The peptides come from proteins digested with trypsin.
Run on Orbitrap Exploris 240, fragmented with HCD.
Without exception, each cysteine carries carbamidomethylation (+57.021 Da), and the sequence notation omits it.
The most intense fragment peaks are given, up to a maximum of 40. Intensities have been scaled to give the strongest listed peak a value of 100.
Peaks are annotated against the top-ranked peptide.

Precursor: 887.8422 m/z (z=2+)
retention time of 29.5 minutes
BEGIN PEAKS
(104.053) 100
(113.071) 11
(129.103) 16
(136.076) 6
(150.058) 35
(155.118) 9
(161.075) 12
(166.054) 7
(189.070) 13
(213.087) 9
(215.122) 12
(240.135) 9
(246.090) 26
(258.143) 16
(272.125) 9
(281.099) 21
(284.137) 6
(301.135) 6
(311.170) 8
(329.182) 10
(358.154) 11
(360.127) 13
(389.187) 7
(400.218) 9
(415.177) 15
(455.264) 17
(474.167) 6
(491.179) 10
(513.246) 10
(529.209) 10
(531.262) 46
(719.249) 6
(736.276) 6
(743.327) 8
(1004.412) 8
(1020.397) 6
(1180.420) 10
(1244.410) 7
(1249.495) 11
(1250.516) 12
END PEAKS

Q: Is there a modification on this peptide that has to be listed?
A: Yes, the peptide has oxidation on M8.

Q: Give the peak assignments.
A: 150.058 [y1] | 281.099 [y2] | 1244.410 [y13] | 258.143 [b2] | 329.182 [b3] | 400.218 [b4] | 531.262 [b5] | 743.327 [b7] | 1004.412 [b10] | 1249.495 [b13] | 1180.420 [y13-CH4SO] | 240.135 [b2-H2O] | 311.170 [b3-H2O] | 513.246 [b5-H2O] | 161.075 [int. GM-CO] | 189.070 [int. GM] | 213.087 [int. PD] | 246.090 [int. GGM] | 272.125 [int. EAA] | 474.167 [int. PDM[Oxidation]GG] | 104.053 [imm. M]

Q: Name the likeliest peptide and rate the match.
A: KEAAMPDM[Oxidation]GGMGGMGGMM (90%) or KEAAMPDMGGM[Oxidation]GGMGGMM (5%)
Positional isomers that this scan does not fully resolve.

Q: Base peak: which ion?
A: m/z 104.053 is assigned as imm. M, that is, the immonium ion of methionine.